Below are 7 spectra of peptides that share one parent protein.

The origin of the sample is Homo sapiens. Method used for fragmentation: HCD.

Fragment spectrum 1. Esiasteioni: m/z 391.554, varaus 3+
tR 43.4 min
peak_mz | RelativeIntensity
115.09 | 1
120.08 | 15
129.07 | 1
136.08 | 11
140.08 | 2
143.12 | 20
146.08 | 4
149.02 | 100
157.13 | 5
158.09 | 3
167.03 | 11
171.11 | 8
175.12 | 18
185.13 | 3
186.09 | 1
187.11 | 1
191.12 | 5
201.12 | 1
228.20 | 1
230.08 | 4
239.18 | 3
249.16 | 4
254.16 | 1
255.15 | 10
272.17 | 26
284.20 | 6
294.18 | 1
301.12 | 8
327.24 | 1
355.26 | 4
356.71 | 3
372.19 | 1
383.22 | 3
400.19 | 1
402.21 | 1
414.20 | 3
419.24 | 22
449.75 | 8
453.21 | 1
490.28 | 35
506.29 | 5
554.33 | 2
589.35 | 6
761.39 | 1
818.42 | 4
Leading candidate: GLLAGGDVAFPR
How sure: 99%
Lower-ranked matches: none in contention
Identified fragments: 120.08 is Imm-F | 129.07 is internal-AG | 143.12 is a2 | 157.13 is internal-LA-CO | 158.09 is y1-NH3 | 171.11 is b2 | 175.12 is y1 | 185.13 is internal-LA | 186.09 is internal-AGG | 230.08 is internal-GGD | 254.16 is y2-H2O | 255.15 is y2-NH3 | 272.17 is y2 | 284.20 is b3 | 301.12 is internal-AGGD | 402.21 is y3-NH3 | 419.24 is y3 | 490.28 is y4 | 589.35 is y5 | 761.39 is y7 | 818.42 is y8

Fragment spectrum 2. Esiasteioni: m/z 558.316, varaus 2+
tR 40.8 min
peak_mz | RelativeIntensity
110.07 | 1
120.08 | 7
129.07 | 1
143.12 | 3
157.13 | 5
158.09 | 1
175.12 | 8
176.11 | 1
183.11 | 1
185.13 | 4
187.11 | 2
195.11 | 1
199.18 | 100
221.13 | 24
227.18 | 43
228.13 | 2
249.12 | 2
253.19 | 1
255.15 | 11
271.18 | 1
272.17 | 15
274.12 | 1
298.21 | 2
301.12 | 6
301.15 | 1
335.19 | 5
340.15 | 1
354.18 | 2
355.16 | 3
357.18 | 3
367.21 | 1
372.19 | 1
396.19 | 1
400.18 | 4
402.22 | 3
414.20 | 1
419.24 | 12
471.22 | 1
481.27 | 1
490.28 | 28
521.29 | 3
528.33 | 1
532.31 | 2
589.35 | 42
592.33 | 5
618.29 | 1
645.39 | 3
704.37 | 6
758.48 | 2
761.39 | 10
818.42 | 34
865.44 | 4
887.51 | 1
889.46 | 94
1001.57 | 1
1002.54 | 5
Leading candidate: LLAGGDVAFPR
How sure: 99%
Lower-ranked matches: none in contention
Identified fragments: 120.08 is Imm-F | 129.07 is internal-AG | 157.13 is internal-LA-CO | 158.09 is y1-NH3 | 175.12 is y1 | 185.13 is internal-LA | 199.18 is a2 | 227.18 is b2 | 255.15 is y2-NH3 | 272.17 is y2 | 298.21 is b3 | 301.12 is internal-AGGD | 402.22 is y3-NH3 | 419.24 is y3 | 490.28 is y4 | 589.35 is y5 | 704.37 is y6 | 761.39 is y7 | 818.42 is y8 | 889.46 is y9 | 1002.54 is y10

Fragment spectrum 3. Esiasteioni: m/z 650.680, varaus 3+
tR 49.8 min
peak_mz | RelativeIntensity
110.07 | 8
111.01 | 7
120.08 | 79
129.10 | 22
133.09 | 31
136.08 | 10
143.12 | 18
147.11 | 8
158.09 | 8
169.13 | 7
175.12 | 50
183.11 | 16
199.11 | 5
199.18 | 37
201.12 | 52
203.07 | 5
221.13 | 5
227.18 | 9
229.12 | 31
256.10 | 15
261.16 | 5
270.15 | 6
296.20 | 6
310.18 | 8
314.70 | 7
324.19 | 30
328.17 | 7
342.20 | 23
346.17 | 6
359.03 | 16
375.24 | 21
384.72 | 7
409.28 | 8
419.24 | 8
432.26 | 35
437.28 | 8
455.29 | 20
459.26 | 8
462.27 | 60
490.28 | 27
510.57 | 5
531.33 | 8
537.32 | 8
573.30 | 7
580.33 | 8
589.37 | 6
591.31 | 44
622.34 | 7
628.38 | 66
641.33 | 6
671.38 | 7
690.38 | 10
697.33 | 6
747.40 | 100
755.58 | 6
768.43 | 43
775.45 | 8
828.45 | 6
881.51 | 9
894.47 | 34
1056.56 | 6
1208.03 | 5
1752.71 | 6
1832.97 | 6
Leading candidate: EVILISDANTFGVESSLR
How sure: 99%
Lower-ranked matches: none in contention
Identified fragments: 120.08 is Imm-F | 158.09 is y1-NH3 | 175.12 is y1 | 199.18 is internal-IL-CO | 201.12 is a2 | 203.07 is internal-SD | 227.18 is internal-IL | 229.12 is b2 | 324.19 is b3-H2O | 342.20 is b3 | 375.24 is y3 | 437.28 is b4-H2O | 455.29 is b4 | 462.27 is y4 | 573.30 is y5-H2O | 591.31 is y5 | 690.38 is y6 | 747.40 is y7 | 894.47 is y8 | 1056.56 is b10

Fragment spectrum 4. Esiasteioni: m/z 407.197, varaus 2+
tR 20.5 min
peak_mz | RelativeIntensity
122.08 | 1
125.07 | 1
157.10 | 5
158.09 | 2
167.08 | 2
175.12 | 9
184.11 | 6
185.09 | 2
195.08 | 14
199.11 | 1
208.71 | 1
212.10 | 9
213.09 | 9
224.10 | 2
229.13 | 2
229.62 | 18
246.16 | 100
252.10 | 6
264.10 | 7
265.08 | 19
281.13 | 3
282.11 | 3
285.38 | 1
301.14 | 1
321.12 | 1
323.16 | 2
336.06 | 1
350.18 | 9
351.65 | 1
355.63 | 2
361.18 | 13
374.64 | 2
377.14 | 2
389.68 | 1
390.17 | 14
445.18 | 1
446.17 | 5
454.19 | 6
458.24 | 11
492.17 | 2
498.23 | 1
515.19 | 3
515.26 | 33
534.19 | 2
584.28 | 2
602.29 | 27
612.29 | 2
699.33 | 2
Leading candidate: NPSGPDAR
How sure: 99%
Lower-ranked matches: none in contention
Identified fragments: 157.10 is internal-PS-CO | 158.09 is y1-NH3 | 167.08 is internal-PS-H2O | 175.12 is y1 | 184.11 is a2 | 185.09 is internal-PS | 195.08 is b2-NH3 | 212.10 is b2 | 213.09 is internal-PD | 229.13 is y2-NH3 | 229.62 is y4²⁺ | 246.16 is y2 | 281.13 is b3-H2O | 282.11 is b3-NH3 | 350.18 is y7²⁺ | 361.18 is y3 | 454.19 is internal-PSGPD | 458.24 is y4 | 498.23 is y5-NH3 | 515.26 is y5 | 584.28 is y6-H2O | 602.29 is y6

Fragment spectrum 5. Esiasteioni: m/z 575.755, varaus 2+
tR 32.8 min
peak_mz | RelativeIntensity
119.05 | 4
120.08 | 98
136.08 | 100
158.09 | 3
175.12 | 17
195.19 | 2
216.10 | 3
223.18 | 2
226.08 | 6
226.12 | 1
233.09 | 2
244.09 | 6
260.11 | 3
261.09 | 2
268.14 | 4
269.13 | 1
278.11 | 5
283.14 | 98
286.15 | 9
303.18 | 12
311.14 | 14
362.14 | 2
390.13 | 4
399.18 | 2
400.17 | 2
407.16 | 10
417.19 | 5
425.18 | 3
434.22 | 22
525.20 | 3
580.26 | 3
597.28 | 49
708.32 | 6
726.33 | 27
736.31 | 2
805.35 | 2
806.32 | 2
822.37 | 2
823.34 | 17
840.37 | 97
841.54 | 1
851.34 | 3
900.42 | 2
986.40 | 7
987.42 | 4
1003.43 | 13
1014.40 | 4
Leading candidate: FYNEYMQR
How sure: 99%
Lower-ranked matches: none in contention
Identified fragments: 120.08 is Imm-F | 136.08 is Imm-Y | 158.09 is y1-NH3 | 175.12 is y1 | 216.10 is internal-NE-CO | 226.08 is internal-NE-H2O | 244.09 is internal-NE | 260.11 is internal-MQ | 278.11 is internal-YN | 283.14 is a2 | 286.15 is y2-NH3 | 303.18 is y2 | 311.14 is b2 | 407.16 is internal-YNE | 417.19 is y3-NH3 | 425.18 is b3 | 434.22 is y3 | 580.26 is y4-NH3 | 597.28 is y4 | 708.32 is y5-H2O | 726.33 is y5 | 823.34 is y6-NH3 | 840.37 is y6 | 986.40 is y7-NH3 | 1003.43 is y7

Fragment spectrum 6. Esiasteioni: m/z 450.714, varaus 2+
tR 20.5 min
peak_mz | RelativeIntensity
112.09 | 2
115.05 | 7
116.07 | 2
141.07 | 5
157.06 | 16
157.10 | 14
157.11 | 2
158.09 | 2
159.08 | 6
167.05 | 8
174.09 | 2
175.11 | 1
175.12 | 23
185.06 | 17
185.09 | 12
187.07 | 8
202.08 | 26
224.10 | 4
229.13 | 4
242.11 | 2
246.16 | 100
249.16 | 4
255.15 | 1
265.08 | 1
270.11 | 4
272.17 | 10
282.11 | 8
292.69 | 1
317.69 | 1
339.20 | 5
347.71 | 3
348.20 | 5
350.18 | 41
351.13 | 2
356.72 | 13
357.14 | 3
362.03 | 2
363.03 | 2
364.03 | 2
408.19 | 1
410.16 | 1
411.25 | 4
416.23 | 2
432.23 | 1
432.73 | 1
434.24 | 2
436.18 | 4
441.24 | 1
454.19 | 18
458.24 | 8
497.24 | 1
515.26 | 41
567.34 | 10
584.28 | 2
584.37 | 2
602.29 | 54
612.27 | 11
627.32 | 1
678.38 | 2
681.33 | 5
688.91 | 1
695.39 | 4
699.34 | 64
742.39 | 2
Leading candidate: SNPSGPDAR
How sure: 99%
Lower-ranked matches: none in contention
Identified fragments: 112.09 is Imm-R-NH3 | 157.10 is internal-PS-CO | 157.11 is y1-H2O | 158.09 is y1-NH3 | 159.08 is internal-DA-CO | 174.09 is a2 | 175.12 is y1 | 185.06 is b2-NH3 | 185.09 is internal-PS | 187.07 is internal-DA | 202.08 is b2 | 224.10 is internal-PSG-H2O | 229.13 is y2-NH3 | 242.11 is internal-PSG | 246.16 is y2 | 270.11 is internal-GPD | 282.11 is b3-NH3 | 350.18 is y7²⁺ | 357.14 is internal-SGPD | 454.19 is internal-PSGPD | 458.24 is y4 | 515.26 is y5 | 584.28 is y6-H2O | 602.29 is y6 | 681.33 is y7-H2O | 699.34 is y7

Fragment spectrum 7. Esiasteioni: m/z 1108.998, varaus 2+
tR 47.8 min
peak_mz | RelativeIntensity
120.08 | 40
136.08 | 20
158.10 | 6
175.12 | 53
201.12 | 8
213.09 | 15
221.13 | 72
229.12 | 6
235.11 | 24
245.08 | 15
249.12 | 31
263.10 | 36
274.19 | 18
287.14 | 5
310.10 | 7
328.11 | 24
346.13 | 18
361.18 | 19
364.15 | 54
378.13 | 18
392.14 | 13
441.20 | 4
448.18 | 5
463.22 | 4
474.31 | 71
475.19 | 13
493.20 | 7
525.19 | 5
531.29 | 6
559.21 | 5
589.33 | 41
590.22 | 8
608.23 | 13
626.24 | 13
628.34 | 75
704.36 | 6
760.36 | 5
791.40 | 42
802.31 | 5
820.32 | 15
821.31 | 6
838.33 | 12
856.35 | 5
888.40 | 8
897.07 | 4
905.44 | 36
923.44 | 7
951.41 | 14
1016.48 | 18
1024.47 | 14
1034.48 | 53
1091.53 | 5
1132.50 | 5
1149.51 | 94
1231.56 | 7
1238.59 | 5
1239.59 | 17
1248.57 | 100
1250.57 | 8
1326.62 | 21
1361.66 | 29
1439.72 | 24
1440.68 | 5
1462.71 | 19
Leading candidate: TFDFDETIVDENSDDSIVR
How sure: 99%
Lower-ranked matches: none in contention
Identified fragments: 120.08 is Imm-F | 158.10 is y1-NH3 | 175.12 is y1 | 201.12 is internal-SI | 221.13 is a2 | 235.11 is internal-FD-CO | 245.08 is internal-DE | 249.12 is b2 | 263.10 is internal-FD | 274.19 is y2 | 364.15 is b3 | 378.13 is internal-DFD | 392.14 is internal-FDE | 474.31 is y4 | 493.20 is internal-FDET | 589.33 is y5 | 608.23 is b5-H2O | 626.24 is b5 | 704.36 is y6 | 791.40 is y7 | 838.33 is b7-H2O | 856.35 is b7 | 888.40 is y8-NH3 | 905.44 is y8 | 951.41 is b8-H2O | 1016.48 is y9-H2O | 1034.48 is y9 | 1149.51 is y10 | 1231.56 is y11-NH3 | 1248.57 is y11 | 1361.66 is y12 | 1462.71 is y13

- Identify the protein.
  Phosphoethanolamine/phosphocholine phosphatase (PHOSPHO1, Q8TCT1).

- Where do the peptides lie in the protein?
  TFDFDETIVDENSDDSIVR (30-48), FYNEYMQR (67-74), EVILISDANTFGVESSLR (117-134), SNPSGPDAR (147-155), NPSGPDAR (148-155), GLLAGGDVAFPR (212-223), LLAGGDVAFPR (213-223).

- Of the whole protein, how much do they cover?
  The peptides cover 66 of the 267 residues, i.e. 25%.